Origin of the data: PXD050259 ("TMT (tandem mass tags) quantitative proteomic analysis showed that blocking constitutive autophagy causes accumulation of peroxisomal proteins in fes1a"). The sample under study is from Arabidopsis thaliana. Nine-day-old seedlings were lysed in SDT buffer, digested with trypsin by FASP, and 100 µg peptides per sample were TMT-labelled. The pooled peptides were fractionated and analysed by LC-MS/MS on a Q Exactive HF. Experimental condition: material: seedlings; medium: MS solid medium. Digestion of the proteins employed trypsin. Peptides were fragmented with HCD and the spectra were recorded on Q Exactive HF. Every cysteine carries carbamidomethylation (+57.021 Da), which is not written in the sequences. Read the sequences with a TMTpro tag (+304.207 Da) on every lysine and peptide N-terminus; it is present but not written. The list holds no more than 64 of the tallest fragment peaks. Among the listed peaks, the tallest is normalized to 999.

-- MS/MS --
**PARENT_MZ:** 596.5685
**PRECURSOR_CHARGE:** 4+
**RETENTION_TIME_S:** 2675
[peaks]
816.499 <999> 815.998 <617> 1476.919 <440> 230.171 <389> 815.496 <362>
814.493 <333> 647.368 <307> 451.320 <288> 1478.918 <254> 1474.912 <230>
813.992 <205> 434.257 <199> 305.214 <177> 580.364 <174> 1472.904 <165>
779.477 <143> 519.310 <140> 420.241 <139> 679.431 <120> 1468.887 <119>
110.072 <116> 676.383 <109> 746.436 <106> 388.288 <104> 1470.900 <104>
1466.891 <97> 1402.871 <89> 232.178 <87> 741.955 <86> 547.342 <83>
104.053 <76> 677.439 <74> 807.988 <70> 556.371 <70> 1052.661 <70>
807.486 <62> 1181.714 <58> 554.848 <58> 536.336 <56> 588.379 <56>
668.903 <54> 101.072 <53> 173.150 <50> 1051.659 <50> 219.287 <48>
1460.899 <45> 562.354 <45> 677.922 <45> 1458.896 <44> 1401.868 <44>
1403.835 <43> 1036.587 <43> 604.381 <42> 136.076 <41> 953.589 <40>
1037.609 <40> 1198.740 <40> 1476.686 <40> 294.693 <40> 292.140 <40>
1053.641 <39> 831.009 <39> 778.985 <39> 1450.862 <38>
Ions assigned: 451.320 y1, 588.379 y2, 294.693 y2++, 420.241 b1, 519.310 b2, 647.368 b3, 746.436 b4, 101.072 immonium Q, 104.053 immonium M, 110.072 immonium H, 305.214 whole tag
Peptide candidates:
1. DVQVMNEGPGHVPMHK (90%)
Mods: only the fixed ones | Elemental formula: C91[13C]14H169N25[15N]4O29S2 | Error: +0.6 ppm | Share of listed intensity explained: 18% | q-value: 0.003 | Residues whose order the peaks leave open: M5-M14